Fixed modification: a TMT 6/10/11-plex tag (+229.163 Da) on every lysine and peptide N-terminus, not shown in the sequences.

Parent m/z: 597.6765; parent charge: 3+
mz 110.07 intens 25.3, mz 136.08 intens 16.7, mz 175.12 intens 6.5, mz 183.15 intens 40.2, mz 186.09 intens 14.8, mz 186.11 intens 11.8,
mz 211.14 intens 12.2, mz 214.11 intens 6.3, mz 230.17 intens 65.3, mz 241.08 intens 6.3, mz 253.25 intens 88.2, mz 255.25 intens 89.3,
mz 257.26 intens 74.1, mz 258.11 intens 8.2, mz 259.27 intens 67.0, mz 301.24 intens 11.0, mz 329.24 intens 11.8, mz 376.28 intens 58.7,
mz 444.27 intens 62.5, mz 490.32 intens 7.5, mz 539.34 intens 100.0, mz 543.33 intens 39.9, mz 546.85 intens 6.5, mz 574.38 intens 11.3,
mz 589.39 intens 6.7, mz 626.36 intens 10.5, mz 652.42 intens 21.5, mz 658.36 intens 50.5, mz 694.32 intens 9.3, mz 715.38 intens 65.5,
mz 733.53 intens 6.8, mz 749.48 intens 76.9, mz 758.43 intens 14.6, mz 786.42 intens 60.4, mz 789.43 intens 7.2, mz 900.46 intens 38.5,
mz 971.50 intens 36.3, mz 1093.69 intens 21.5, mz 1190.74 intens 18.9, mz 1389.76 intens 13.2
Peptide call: VDVN[+0.9840]GANAAPIYK
Posterior probability: 0.99
Modifications: deamidation on N4 | Calculated mass: 1789.9980 Da | Share of listed intensity explained: 61% | Backbone bonds with an ion: 12 of 12 | Protein: Glutathione peroxidase (KIW84_070882, A0A9D4ZU59) | Location: 172-184 | Taxon: Pisum sativum | Observed mass: 1790.008 Da | Order not shown by the fragments: none
Fragment assignments: 376.28: y1 | 539.34: y2 | 652.42: y3 | 749.48: y4 | 329.24: b1 | 444.27: b2 | 543.33: b3 | 658.36: b4 | 715.38: b5 | 786.42: b6 | 900.46: b7 | 971.50: b8 | 301.24: a1 | 758.43: a6 | 183.15: int(PI-CO) | 186.09: int(AN) | 211.14: int(PI) | 136.08: imm. Y | 230.17: cleaved tag

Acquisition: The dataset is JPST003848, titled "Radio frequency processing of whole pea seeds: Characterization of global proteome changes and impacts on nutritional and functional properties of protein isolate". Sample from Lathyrus oleraceus subsp. oleraceus. Experimental condition: material: seed protein isolate. Digestion of the proteins employed trypsin. What were the spectra measured on? Q Exactive.